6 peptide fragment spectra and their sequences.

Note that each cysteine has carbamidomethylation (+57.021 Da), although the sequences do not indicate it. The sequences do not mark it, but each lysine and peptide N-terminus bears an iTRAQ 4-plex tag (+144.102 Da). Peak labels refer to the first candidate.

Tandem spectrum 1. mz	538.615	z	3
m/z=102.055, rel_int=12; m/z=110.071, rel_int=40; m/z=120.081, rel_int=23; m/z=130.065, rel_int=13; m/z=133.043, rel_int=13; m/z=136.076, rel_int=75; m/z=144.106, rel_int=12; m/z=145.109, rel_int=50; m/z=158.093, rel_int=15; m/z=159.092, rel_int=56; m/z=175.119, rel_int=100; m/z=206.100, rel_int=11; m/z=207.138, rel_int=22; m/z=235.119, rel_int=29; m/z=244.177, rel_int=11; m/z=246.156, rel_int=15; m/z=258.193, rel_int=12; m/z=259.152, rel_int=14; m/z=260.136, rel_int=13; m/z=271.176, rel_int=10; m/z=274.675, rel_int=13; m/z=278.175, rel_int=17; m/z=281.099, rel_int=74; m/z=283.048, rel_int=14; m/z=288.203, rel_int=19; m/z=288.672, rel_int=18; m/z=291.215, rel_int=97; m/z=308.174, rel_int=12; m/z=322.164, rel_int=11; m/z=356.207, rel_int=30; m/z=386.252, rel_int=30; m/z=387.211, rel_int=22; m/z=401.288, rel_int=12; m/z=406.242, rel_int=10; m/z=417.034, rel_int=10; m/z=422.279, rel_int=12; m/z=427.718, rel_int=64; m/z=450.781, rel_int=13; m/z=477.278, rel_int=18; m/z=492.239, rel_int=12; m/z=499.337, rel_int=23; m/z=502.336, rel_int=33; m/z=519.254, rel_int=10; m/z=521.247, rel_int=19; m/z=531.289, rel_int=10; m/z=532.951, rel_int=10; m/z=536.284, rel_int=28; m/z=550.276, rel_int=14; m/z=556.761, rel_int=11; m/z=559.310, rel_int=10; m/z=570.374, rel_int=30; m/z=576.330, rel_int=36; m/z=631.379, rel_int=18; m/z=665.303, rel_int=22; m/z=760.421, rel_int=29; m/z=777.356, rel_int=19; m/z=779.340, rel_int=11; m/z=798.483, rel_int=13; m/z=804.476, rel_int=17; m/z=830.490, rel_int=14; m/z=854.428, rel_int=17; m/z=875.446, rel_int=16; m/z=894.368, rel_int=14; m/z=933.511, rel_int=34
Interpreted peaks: {"175.12": "y1 +R", "288.20": "y2 +L", "401.29": "y3 +L", "502.34": "y4 +T", "631.38": "y5 +E", "760.42": "y6 +E", "875.45": "y7 +D", "288.67": "b3(2+) +RFQ", "854.43": "b5 +YD", "427.72": "b5(2+)", "492.24": "b6(2+) +E", "556.76": "b7(2+) +E", "158.09": "y1-17", "271.18": "y2-17", "559.31": "b3-17", "102.06": "imm E", "120.08": "imm F", "136.08": "imm Y", "145.11": "tag ion"}
Peptide call: RFQYDEETLLR, probability 0.99
Mods: only the fixed ones; Calculated monoisotopic mass: 1612.8331 Da; Intensity explained: 36%; Cleavages seen: 8 of 10; Protein: Cilia- and flagella-associated protein 44 (Cfap44, E9Q5M6); Measured neutral mass: 1612.823 Da

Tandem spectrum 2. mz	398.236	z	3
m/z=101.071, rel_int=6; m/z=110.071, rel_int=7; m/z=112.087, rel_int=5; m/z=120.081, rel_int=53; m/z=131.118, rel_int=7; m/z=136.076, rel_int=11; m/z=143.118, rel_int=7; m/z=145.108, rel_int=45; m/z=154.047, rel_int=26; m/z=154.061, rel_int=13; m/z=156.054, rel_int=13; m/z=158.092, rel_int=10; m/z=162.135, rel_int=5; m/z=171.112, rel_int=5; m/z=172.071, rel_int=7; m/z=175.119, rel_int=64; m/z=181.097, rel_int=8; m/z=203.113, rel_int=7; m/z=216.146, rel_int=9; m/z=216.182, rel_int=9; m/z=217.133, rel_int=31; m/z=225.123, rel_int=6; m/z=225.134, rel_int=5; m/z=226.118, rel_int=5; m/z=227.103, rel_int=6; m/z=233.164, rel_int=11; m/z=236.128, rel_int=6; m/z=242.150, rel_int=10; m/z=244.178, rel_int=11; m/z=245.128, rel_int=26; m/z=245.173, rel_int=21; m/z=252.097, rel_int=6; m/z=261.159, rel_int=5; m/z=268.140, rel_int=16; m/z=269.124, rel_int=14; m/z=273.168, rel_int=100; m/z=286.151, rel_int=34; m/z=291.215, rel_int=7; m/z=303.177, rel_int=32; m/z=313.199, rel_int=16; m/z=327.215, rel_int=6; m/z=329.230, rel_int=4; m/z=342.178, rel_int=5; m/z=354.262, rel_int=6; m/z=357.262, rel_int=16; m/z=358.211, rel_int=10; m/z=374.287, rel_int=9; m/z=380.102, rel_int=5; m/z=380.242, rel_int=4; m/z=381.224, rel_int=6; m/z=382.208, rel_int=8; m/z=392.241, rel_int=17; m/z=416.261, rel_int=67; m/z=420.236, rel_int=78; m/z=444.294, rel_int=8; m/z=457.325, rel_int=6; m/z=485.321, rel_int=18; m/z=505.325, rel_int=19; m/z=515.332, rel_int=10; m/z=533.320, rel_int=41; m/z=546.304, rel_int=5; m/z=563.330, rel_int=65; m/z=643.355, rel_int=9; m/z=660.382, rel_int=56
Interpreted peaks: {"175.12": "y1 +R", "303.18": "y2 +Q", "416.26": "y3 +L", "563.33": "y4 +F", "660.38": "y5 +P", "273.17": "b1 +Q", "420.24": "b2 +F", "533.32": "b3 +L", "158.09": "y1-17", "286.15": "y2-17", "546.30": "y4-17", "643.36": "y5-17", "245.17": "a1", "505.33": "a3", "217.13": "int. PF-28", "233.16": "int. FL-28", "242.15": "int. LQ", "245.13": "int. PF", "261.16": "int. FL", "358.21": "int. FLP", "101.07": "imm Q", "112.09": "imm R-17", "120.08": "imm F", "145.11": "tag ion"}
Peptide call: QFLPFLQR, probability 0.99
Mods: only the fixed ones; Calculated monoisotopic mass: 1191.6886 Da; Intensity explained: 69%; Cleavages seen: 7 of 7; Protein: Staphylococcal nuclease domain-containing protein 1 (Snd1, Q78PY7); Measured neutral mass: 1191.686 Da

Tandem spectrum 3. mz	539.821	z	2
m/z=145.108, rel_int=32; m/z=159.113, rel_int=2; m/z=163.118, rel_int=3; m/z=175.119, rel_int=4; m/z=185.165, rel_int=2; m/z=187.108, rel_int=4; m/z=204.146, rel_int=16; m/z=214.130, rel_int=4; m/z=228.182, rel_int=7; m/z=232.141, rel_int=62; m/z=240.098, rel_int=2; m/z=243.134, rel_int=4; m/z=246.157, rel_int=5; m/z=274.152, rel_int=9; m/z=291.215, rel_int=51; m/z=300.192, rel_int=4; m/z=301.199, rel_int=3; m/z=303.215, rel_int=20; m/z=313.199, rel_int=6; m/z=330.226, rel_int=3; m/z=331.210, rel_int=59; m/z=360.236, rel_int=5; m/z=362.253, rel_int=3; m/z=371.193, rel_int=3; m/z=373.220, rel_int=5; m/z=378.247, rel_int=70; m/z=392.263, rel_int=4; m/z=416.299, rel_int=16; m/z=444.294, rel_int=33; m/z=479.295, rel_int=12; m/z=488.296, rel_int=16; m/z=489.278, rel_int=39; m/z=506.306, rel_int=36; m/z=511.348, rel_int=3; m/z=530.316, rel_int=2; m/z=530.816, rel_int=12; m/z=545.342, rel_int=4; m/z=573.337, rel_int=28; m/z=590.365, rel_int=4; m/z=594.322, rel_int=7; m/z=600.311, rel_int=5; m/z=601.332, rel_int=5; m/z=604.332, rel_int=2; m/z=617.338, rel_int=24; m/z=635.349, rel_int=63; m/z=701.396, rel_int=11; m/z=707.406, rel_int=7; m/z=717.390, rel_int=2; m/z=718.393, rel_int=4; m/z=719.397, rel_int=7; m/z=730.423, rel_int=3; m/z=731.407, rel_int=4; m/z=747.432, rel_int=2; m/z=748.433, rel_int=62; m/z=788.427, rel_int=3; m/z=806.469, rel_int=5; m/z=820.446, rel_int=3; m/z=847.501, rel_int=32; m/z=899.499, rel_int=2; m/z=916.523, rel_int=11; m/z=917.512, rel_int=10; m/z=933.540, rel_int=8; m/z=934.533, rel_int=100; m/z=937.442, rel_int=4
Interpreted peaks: {"291.22": "y1 +K", "378.25": "y2 +S", "506.31": "y3 +Q", "635.35": "y4 +E", "748.43": "y5 +L", "847.50": "y6 +V", "232.14": "b1 +S", "331.21": "b2 +V", "444.29": "b3 +L", "573.34": "b4 +E", "701.40": "b5 +Q", "788.43": "b6 +S", "360.24": "y2-18", "488.30": "y3-18", "489.28": "y3-17", "617.34": "y4-18", "730.42": "y5-18", "731.41": "y5-17", "313.20": "b2-18", "204.15": "a1", "303.22": "a2", "416.30": "a3", "545.34": "a4", "530.82": "prec-18(2+)", "243.13": "int. LE", "371.19": "int. LEQ", "145.11": "tag ion"}
Peptide call: SVLEQSK, probability 0.99
Mods: only the fixed ones; Calculated monoisotopic mass: 1077.6274 Da; Intensity explained: 72%; Cleavages seen: 6 of 6; Protein: Heat shock 70 kDa protein 4 (Hspa4, Q61316); Measured neutral mass: 1077.627 Da

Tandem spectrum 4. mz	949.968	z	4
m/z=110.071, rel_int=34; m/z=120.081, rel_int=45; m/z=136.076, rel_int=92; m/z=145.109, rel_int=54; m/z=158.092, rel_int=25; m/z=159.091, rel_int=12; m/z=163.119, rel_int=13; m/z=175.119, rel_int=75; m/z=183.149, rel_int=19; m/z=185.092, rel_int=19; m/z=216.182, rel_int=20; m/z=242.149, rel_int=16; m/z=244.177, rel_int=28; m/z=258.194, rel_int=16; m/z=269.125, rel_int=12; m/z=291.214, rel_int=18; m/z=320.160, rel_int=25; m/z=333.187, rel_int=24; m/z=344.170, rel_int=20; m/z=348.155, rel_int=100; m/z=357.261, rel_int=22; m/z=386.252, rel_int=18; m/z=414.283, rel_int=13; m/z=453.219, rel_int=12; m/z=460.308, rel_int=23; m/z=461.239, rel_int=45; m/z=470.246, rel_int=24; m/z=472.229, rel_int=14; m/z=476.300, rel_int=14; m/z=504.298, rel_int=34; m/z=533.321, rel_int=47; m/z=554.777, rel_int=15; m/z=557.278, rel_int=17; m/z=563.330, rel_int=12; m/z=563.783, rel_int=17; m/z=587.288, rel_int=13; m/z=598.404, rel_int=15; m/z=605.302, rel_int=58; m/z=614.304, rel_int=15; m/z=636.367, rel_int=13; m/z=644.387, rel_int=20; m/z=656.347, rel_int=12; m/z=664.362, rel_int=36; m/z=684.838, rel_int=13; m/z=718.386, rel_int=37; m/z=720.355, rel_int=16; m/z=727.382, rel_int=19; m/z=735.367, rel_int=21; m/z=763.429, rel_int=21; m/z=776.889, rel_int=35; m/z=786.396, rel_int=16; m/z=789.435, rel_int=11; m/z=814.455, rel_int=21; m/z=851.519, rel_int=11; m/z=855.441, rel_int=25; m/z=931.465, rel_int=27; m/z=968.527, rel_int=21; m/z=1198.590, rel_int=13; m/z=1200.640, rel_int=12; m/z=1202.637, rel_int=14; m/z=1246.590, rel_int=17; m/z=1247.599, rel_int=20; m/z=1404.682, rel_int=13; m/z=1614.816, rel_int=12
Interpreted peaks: {"175.12": "y1 +R", "470.25": "y4 +HSA", "656.35": "y6 +SV", "727.38": "y7 +A", "855.44": "y8 +Q", "968.53": "y9 +L", "1202.64": "y11 +SF", "1404.68": "y13 +SD", "1614.82": "y15 +PL", "333.19": "b2 +TS", "605.30": "b5 +NSA", "718.39": "b6 +L", "563.78": "b10(2+)", "614.30": "b11(2+) +T", "735.37": "b13(2+) +LE", "931.47": "b16(2+) +TYQ", "158.09": "y1-17", "453.22": "y4-17", "320.16": "y6-17(2+)", "587.29": "b5-18", "554.78": "b10-18(2+)", "776.89": "b14-18(2+)", "185.09": "int. PS", "242.15": "int. LQ", "110.07": "imm H", "120.08": "imm F", "136.08": "imm Y", "145.11": "tag ion"}
Peptide call: TSNSALPSHSTLETYQSSFPLSDSFLQASVHSAR, probability 0.90
Mods: only the fixed ones; Calculated monoisotopic mass: 3795.8462 Da; Intensity explained: 51%; Cleavages seen: 16 of 33; Protein: Predicted gene, 61592 (Gm61592, A0ABA7IW14); Measured neutral mass: 3795.843 Da

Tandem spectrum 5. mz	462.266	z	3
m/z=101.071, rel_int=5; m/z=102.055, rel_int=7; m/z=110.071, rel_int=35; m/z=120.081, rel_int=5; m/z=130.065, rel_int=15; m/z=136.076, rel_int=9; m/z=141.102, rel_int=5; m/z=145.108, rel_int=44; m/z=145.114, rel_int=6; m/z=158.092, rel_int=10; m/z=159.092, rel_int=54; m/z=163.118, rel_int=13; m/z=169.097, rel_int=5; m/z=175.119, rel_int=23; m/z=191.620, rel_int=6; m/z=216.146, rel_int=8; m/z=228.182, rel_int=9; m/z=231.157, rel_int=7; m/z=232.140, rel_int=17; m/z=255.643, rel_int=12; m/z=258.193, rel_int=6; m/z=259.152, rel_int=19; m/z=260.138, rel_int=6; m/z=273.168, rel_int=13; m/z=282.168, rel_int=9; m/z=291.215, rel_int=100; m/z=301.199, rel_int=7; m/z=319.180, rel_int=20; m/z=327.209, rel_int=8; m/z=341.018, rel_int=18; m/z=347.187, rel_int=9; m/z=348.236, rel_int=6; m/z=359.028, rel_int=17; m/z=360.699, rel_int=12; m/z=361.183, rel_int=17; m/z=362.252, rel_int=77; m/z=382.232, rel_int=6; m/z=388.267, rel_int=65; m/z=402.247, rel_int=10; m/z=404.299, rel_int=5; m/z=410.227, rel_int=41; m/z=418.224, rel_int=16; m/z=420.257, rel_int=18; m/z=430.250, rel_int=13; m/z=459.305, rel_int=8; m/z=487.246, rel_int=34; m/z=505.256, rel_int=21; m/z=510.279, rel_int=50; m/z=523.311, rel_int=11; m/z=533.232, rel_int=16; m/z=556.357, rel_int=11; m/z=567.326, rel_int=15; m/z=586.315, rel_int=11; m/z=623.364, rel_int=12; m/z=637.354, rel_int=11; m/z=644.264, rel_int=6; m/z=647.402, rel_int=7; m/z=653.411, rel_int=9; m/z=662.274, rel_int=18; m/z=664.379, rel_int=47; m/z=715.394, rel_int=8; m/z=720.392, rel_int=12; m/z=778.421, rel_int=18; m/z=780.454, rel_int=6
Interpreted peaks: {"291.22": "y1 +K", "388.27": "y2 +P", "459.31": "y3 +A", "556.36": "y4 +P", "653.41": "y5 +P", "327.21": "y5(2+)", "216.15": "b1 +A", "347.19": "b2 +M", "418.22": "b3 +A", "505.26": "b4 +S", "487.25": "b4-18", "586.32": "b5-18", "101.07": "imm Q", "145.11": "tag ion"}
Peptide call: AMASVQPPAPK, probability 0.99
Mods: only the fixed ones; Calculated monoisotopic mass: 1383.7788 Da; Intensity explained: 31%; Cleavages seen: 9 of 10; Protein: Fibrous sheath CABYR-binding protein (Fscb, A1EGX6); Measured neutral mass: 1383.776 Da

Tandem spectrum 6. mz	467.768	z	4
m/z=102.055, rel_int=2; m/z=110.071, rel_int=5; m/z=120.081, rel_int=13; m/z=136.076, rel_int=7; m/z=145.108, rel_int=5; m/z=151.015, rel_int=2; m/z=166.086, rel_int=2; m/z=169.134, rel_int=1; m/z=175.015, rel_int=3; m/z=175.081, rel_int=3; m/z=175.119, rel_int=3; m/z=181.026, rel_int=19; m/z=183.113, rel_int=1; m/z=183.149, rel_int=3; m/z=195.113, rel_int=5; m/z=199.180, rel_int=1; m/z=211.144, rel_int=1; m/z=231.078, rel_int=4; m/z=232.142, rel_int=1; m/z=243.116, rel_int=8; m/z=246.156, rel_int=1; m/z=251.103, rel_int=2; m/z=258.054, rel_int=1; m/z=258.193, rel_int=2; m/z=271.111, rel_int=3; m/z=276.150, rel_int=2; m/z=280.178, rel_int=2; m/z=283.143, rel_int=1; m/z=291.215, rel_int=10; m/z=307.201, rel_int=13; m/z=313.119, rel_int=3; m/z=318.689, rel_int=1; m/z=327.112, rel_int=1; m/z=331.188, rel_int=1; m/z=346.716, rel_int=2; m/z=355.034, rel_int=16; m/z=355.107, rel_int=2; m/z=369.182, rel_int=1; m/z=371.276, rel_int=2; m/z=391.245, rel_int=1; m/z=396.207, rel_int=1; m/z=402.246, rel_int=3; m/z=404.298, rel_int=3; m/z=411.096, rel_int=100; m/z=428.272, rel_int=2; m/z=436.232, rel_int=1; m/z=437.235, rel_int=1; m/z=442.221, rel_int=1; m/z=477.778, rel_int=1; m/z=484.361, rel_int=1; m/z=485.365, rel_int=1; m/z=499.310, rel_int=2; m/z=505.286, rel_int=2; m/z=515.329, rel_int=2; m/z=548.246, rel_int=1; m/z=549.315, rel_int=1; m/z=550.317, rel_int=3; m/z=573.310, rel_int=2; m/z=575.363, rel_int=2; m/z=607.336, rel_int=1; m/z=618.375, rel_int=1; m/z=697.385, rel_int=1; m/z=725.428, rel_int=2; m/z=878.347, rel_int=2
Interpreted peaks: {"291.22": "y1 +K", "477.78": "y5(2+)", "331.19": "b1 +W", "573.31": "b3 +LE", "195.11": "y2-17(2+)", "102.06": "imm E", "120.08": "imm F", "145.11": "tag ion"}
Peptide call: WLEVLEKEFDK, probability 0.90
Mods: only the fixed ones; Calculated monoisotopic mass: 1867.0457 Da; Intensity explained: 13%; Cleavages seen: 4 of 10; Protein: Golgi-associated PDZ and coiled-coil motif-containing protein (Gopc, Q8BH60); Measured neutral mass: 1867.043 Da

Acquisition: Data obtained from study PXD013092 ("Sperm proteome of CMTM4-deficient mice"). Material from Mus musculus was analysed. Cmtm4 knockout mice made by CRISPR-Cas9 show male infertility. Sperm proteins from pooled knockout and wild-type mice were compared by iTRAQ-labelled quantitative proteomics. Experimental condition: material: sperm; itraq mix: Cmtm4 knockout and wild type. Cleaved with trypsin. Instrument for these spectra: Q Exactive.